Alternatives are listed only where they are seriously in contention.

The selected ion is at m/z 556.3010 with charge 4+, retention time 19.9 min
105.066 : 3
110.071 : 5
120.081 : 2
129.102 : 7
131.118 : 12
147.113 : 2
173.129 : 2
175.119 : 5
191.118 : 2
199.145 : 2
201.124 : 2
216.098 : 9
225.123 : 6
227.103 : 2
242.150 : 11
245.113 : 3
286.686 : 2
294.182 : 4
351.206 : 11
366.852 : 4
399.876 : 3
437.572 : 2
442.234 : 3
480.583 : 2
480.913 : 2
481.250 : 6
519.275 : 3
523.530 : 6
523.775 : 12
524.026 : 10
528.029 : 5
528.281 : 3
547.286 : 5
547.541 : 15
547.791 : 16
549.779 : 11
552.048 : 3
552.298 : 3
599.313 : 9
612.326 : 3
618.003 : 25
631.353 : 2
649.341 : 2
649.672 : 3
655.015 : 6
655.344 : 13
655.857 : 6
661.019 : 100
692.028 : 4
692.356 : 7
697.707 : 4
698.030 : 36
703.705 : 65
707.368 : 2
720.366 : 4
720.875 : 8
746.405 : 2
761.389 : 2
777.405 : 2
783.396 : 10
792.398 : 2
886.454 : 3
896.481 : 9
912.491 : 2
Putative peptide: LQEGERAKLVHMEERLGAR, 99%
Precursor error: -0.0 ppm
Bonds covered: 10 of 18
Stretches of unproven order: G4-K8, M12-E13, R15-A18
Assignments: 661.02 y17+++, 703.71 y18+++, 618.00 y16+++, 242.15 b2+, 549.78 y9++, 351.21 y6++, 599.31 y10++, 655.86 y11++, 481.25 y8++, 225.12 b2-NH3+, 175.12 y1+, 528.03 y18++++, 110.07 imm. H, 366.85 y9+++, 399.88 y10+++, 528.28 int EERL, 552.30 precursor-NH3++++ M+1, 552.05 precursor-NH3++++, 286.69 y5++, 631.35 b11++, 761.39 b13++, 912.49 b8+, 437.57 y11+++

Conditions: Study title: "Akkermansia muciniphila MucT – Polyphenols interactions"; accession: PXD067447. The sample was prepared from Akkermansia muciniphila ATCC BAA-835. The sample: strain: MucT (ATCC BAA-835); material: cells; medium: basal medium; treatment: vehicle control; time: 12 h. Proteins were proteolysed with trypsin. Spectra were acquired by HCD fragmentation; the instrument was Orbitrap Exploris 480.